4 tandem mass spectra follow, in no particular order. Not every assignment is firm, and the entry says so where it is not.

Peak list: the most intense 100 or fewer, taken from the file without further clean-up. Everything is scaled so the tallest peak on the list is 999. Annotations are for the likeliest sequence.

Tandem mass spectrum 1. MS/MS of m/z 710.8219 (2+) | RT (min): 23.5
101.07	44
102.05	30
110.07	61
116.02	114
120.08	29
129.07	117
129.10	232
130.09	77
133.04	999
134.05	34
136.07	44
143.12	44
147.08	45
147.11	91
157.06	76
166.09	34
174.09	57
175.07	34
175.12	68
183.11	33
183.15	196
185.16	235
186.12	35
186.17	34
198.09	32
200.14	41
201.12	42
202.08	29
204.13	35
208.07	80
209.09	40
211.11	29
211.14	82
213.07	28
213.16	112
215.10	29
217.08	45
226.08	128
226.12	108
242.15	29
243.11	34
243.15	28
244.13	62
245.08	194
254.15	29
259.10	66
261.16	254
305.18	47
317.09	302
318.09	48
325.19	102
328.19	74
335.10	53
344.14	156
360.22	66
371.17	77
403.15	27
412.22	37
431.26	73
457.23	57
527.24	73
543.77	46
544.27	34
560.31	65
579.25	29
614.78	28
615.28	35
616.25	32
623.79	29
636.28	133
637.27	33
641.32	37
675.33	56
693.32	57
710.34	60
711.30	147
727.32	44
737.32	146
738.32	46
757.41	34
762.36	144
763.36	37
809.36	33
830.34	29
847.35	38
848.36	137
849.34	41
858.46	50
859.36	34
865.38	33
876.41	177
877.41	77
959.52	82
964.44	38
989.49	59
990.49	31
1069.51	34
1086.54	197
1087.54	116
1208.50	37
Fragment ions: E immonium = 102.05, y1-H2O = 129.10, y1-NH3 = 130.09, C(cam) immonium = 133.04, C(cam) immonium isotope = 134.05, a2 = 147.08, y1 = 147.11, b2-H2O = 157.06, b2 = 175.07, y2-H2O = 243.15, y2-NH3 = 244.13, y2 = 261.16, b3-H2O = 317.09, b3-H2O isotope = 318.09, internal PLN = 325.19, b3 = 335.10, y3 = 360.22, internal C[Carbamidomethyl]PL = 371.17, internal SDEA = 403.15, internal PLNS = 412.22, y4 = 431.26, internal PLNSD = 527.24, y10²⁺ = 543.77, y10²⁺ isotope = 544.27, y5 = 560.31, y11-H2O²⁺ = 614.78, y11-NH3²⁺ = 615.28, y11²⁺ = 623.79, y6 = 675.33, y7 = 762.36, y7 isotope = 763.36, y8 = 876.41, y8 isotope = 877.41, y9 = 989.49, y9 isotope = 990.49, y10-NH3 = 1069.51, y10 = 1086.54, y10 isotope = 1087.54
Leading candidate: SSC[Carbamidomethyl]PLNSDEAVNK, probability 99%

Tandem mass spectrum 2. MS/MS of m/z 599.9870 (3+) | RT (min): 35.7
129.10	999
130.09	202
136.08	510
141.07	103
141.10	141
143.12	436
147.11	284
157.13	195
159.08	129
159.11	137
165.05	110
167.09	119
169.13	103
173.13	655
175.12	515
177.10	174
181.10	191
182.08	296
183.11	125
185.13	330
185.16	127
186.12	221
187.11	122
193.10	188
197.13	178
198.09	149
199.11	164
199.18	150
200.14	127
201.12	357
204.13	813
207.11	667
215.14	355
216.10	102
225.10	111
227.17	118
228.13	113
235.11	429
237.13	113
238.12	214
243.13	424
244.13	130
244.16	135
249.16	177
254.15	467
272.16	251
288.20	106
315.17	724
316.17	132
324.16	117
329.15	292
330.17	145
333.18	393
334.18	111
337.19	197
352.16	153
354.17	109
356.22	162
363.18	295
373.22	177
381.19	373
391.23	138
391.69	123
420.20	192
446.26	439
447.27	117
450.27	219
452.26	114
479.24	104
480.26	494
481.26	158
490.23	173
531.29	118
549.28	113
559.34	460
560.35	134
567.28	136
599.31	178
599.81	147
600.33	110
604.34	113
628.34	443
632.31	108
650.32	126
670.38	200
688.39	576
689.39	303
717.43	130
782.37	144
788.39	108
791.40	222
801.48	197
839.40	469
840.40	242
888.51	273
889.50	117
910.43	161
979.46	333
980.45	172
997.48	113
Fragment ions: a1 = 129.10, y1-NH3 = 130.09, internal TG-H2O = 141.07, y1 = 147.11, internal TG = 159.08, y3²⁺ = 167.09, internal SL-CO = 173.13, internal SL-H2O = 183.11, y2-H2O = 186.12, y2-NH3 = 187.11, internal TGG-H2O = 198.09, internal LL-CO = 199.18, internal SL = 201.12, y2 = 204.13, internal LE-CO = 215.14, internal TGG = 216.10, internal SH = 225.10, internal LL = 227.17, internal HV = 237.13, internal LE = 243.13, b2 = 244.13, internal ASL-H2O = 254.15, internal ASL = 272.16, y3-H2O = 315.17, y3-H2O isotope = 316.17, internal SHV = 324.16, internal SLE = 330.17, y3 = 333.18, y3 isotope = 334.18, b7-H2O²⁺ = 354.17, b7²⁺ = 363.18, b3 = 381.19, b8²⁺ = 391.69, b9²⁺ = 420.20, y4 = 446.26, y4 isotope = 447.27, a4 = 452.26, b4 = 480.26, b4 isotope = 481.26, b11-H2O²⁺ = 490.23, b5-H2O = 549.28, y5 = 559.34, y5 isotope = 560.35, b5 = 567.28, b6-H2O = 650.32, y6-H2O = 670.38, y6 = 688.39, y6 isotope = 689.39, b8 = 782.37, b9 = 839.40, b9 isotope = 840.40, y8 = 888.51, y8 isotope = 889.50, b10 = 910.43, b11-H2O = 979.46, b11-H2O isotope = 980.45, b11 = 997.48
Leading candidate: [Carbamidomethyl]-VSHVSTGGGASLELLEGK, probability 25% / VSH[Carbamidomethyl]VSTGGGASLELLEGK, probability 10%
The peaks do not settle the modification site.

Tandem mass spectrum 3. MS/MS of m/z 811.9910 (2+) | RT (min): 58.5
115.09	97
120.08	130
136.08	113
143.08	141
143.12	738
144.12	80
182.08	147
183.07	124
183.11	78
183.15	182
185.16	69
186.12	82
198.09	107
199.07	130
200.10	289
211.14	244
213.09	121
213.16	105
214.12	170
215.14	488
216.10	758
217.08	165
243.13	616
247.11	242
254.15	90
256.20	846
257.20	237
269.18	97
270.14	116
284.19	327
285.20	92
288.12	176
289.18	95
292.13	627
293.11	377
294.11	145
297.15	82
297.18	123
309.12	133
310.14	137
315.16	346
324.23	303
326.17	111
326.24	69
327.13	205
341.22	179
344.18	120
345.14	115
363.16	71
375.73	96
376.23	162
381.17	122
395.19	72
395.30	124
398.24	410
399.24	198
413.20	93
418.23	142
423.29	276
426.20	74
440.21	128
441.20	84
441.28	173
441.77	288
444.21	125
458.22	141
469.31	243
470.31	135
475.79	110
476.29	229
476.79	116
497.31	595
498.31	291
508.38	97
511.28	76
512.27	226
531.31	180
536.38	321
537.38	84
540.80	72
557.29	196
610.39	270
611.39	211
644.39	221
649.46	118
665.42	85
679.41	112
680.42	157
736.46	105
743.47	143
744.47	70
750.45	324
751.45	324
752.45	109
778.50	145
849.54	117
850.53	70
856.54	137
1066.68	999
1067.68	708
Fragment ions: a2 = 215.14, b2 = 243.13, y3 = 289.18, internal TNV-H2O = 297.15, internal TNV = 315.16, internal PLL = 324.23, b3-H2O = 326.17, internal LLV = 326.24, internal ETN-H2O = 327.13, b3 = 344.18, internal ETN = 345.14, y4 = 418.23, internal VPLL = 423.29, b4-H2O = 440.21, b4-NH3 = 441.20, internal ETNV = 444.21, b4 = 458.22, y5 = 531.31, internal PLLVL = 536.38, internal PLLVL isotope = 537.38, b5 = 557.29, y6 = 644.39, internal PLLVLI = 649.46, y7 = 743.47, y7 isotope = 744.47, y8 = 856.54, y10 = 1066.68, y10 isotope = 1067.68
Leading candidate: LETNVPLLVLIEAAK, probability 99%

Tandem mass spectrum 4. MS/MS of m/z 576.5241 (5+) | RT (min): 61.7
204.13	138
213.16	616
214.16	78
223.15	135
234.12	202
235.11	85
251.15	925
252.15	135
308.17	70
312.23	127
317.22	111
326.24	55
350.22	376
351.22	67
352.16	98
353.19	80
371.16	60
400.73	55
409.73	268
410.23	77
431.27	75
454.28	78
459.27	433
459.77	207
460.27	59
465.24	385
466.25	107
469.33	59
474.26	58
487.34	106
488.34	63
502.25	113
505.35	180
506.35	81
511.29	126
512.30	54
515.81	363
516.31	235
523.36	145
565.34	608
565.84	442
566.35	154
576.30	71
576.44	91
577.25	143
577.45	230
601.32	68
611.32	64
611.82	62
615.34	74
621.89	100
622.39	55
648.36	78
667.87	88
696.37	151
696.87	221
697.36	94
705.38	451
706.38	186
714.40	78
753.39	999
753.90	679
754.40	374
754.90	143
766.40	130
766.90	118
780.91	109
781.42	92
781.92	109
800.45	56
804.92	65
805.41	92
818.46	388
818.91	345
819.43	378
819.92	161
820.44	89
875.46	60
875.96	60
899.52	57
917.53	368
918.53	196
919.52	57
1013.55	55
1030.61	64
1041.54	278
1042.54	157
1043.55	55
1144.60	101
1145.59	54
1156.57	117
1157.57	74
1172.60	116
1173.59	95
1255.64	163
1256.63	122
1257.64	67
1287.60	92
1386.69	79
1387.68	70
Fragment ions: y2 = 204.13, internal IV = 213.16, internal IV isotope = 214.16, a2 = 223.15, b2 = 251.15, b2 isotope = 252.15, internal H[Carbamidomethyl]L = 308.17, internal VIV = 312.23, y3 = 317.22, internal IVI = 326.24, b3 = 350.22, b3 isotope = 351.22, internal HVD = 352.16, y6²⁺ = 353.19, y7²⁺ = 409.73, y7²⁺ isotope = 410.23, y8²⁺ = 459.27, y8²⁺ isotope = 459.77, y8²⁺ 2nd isotope = 460.27, b4 = 465.24, b4 isotope = 466.25, internal LGHH[Carbamidomethyl] = 502.25, y4 = 511.29, y4 isotope = 512.30, y9²⁺ = 515.81, y9²⁺ isotope = 516.31, y10²⁺ = 565.34, y10²⁺ isotope = 565.84, y10²⁺ 2nd isotope = 566.35, b10²⁺ = 611.32, b10²⁺ isotope = 611.82, y11²⁺ = 621.89, y11²⁺ isotope = 622.39, y5 = 648.36, b11²⁺ = 667.87, b12²⁺ = 696.37, b12²⁺ isotope = 696.87, y6 = 705.38, y6 isotope = 706.38, b13²⁺ = 753.39, b13²⁺ isotope = 753.90, b13²⁺ 2nd isotope = 754.40, b13²⁺ 3rd isotope = 754.90, y7 = 818.46, b14²⁺ = 818.91, b15²⁺ = 875.46, b15²⁺ isotope = 875.96, y8 = 917.53, y8 isotope = 918.53, y9 = 1030.61
Leading candidate: LHVDPENFRLLGNMIVIVLGHH[Carbamidomethyl]LGK, probability 50% / LHVDPENFRLLGNMIVIVLGH[Carbamidomethyl]HLGK, probability 20%
The peaks do not settle the modification site.

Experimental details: Runs compare knockout and wild-type samples across two acquisition batches. The later batch pairs liver and lung samples from individual knockout and wild-type animals; the earlier batch splits samples into H and L groups. Cleavage enzyme: trypsin. Fragmentation was carried out by HCD.